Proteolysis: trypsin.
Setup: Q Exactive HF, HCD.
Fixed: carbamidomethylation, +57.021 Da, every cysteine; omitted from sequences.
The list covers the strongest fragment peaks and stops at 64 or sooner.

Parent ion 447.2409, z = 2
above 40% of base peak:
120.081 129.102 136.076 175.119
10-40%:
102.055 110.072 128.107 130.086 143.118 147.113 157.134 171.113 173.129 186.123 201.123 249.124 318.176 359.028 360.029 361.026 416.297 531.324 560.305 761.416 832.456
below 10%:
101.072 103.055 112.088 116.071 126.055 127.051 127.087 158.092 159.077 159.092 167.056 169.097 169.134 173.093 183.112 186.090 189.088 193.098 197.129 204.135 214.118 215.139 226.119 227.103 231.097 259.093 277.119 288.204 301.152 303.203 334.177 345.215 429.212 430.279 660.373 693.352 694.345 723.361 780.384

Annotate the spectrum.
y1+ at 147.11; y2+ at 204.14; y3+ at 318.18; y5+ at 560.31; y6+ at 723.36; y7+ at 780.38; b2+ at 171.11; b3+ at 334.18; y1-H2O+ at 129.10; y1-NH3+ at 130.09; y2-H2O+ at 186.12; y3-NH3+ at 301.15; y4-H2O+ at 429.21; a2+ at 143.12; imm E at 102.06; imm Y at 136.08

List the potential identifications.
LGYLENGK - 0.99
Likely co-fragmented peptide: FEEVATEDKIR (3+, m/z 446.23): y1+ at 175.12; b2+ at 277.12; y2+ at 288.20; y3+ at 416.30; y4+ at 531.32; y6+ at 761.42; y7+ at 832.46